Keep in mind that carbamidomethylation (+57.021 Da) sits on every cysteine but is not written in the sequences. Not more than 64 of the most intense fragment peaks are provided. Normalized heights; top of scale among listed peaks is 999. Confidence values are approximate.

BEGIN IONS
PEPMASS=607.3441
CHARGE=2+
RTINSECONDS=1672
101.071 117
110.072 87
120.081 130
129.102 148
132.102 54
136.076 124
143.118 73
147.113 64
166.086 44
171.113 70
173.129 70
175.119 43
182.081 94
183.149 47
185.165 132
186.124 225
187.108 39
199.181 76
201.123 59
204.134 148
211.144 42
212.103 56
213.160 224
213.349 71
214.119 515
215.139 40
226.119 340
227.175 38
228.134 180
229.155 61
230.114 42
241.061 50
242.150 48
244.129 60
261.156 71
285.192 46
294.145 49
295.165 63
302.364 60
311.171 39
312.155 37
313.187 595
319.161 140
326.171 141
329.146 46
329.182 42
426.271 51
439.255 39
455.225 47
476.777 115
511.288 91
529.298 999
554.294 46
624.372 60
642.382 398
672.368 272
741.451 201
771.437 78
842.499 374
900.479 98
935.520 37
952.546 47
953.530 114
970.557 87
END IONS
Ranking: {"GSVQTVLPLDGK": "very strong, 99%"}
Modifications: none
Formula: C53H92N14O18
Calculated mass: 1212.6714 Da
Precursor error: +1.8 ppm
Bonds covered: 8 of 11
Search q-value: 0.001
Neutral mass: 1212.674 Da
Assigned peaks: imm. Q (101.071), y1-H2O (129.102), y1 (147.113), TV-CO internal (173.129), LP-CO internal (183.149), VL-CO internal (185.165), y2-H2O (186.124), y2-NH3 (187.108), TV internal (201.123), y2 (204.134), LP internal (211.144), QT-H2O internal (212.103), VL internal (213.160), b3-H2O (226.119), VQ internal (228.134), QT internal (230.114), b3 (244.129), VQT-H2O internal (311.171), y3 (319.161), PLD internal (326.171), VQT internal (329.182), LPLD internal (439.255), b5-H2O (455.225), y9-H2O++ (476.777), y5-H2O (511.288), y5 (529.298), b6-H2O (554.294), y6-H2O (624.372), y6 (642.382), y7 (741.451), y8 (842.499), y9-H2O (952.546), y9-NH3 (953.530), y9 (970.557)

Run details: The sample originates from Legionella pneumophila. Protein digestion was performed with trypsin. The fragmentation method was HCD, and the measurements were made on Q Exactive.